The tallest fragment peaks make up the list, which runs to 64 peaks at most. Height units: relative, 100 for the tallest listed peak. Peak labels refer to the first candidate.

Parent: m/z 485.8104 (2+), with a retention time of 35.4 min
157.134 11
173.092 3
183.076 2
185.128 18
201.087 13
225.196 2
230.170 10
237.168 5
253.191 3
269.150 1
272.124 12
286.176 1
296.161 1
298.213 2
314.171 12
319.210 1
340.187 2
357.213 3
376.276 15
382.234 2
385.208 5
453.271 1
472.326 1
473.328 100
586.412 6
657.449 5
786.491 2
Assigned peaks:
ion	m/z
y1	376.28
y2	473.33
y3	586.41
y4	657.45
b3	314.17
b4	385.21
b3-H2O	296.16
a3	286.18
a4	357.21
internal LA-CO	157.13
internal LA	185.13
intact tag	230.17
Leading candidate: ELAALPK[TMT6plex] (80%); EALALPK[TMT6plex] (15%)
The order of two neighbouring residues is in doubt.
Precursor neutral mass: 969.606 Da

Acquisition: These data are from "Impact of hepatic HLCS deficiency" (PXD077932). The sample originates from Mus musculus. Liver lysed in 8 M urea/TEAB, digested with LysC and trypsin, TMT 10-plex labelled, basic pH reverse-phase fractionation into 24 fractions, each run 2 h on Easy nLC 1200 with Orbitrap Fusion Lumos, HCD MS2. Sample conditions: run type: fraction series; material: liver; genotype: Hlcs floxed; time: 24 h fasted; tmt mix: eGFP-injected control and iCre-injected Hlcs liver knockout; fraction: 17. Digest: trypsin. Recorded with HCD fragmentation (instrument: Orbitrap Fusion Lumos).